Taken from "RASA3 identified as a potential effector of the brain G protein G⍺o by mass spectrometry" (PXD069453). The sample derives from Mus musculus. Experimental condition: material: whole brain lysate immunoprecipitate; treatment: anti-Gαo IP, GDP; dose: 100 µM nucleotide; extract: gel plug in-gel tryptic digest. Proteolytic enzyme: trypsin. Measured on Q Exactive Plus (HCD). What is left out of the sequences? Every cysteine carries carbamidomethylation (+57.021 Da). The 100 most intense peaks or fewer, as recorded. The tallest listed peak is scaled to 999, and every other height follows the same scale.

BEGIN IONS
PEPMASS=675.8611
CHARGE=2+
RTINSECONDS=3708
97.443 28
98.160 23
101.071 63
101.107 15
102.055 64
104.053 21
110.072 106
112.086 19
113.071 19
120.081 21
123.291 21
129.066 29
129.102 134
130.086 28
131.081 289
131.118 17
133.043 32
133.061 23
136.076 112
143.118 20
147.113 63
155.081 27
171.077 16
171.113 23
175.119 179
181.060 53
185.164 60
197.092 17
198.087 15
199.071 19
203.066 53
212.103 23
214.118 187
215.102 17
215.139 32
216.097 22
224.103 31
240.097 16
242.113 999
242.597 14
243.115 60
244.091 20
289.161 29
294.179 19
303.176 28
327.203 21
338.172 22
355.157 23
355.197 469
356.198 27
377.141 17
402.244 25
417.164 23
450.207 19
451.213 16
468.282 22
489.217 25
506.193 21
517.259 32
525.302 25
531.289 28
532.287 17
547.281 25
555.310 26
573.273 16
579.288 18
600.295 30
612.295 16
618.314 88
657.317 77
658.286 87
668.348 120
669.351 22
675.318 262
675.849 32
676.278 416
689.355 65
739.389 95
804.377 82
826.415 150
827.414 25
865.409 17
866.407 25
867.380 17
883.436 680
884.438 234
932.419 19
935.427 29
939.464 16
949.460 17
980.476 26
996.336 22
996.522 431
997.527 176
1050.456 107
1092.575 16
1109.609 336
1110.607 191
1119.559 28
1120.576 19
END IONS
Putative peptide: (+26.02)-SQLLGSAHEVQR (moderate)
Peak assignments:
101.071: Q immonium
102.055: E immonium
110.072: H immonium
112.086: R-NH3 immonium
143.118: int LG-CO
171.113: int LG
175.119: y1
198.087: int GSA-H2O
214.118: a2
216.097: int GSA
224.103: b2-H2O
242.113: b2
243.115: b2 isotope
303.176: y2
327.203: a3
338.172: b3-NH3
355.197: b3
356.198: b3 isotope
402.244: y3
468.282: b4
525.302: b5
531.289: y4
532.287: y4 isotope
555.310: y10++
668.348: y5
669.351: y5 isotope
739.389: y6
826.415: y7
827.414: y7 isotope
866.407: y8-NH3
883.436: y8
884.438: y8 isotope
996.522: y9
997.527: y9 isotope
1092.575: y10-NH3
1109.609: y10
1110.607: y10 isotope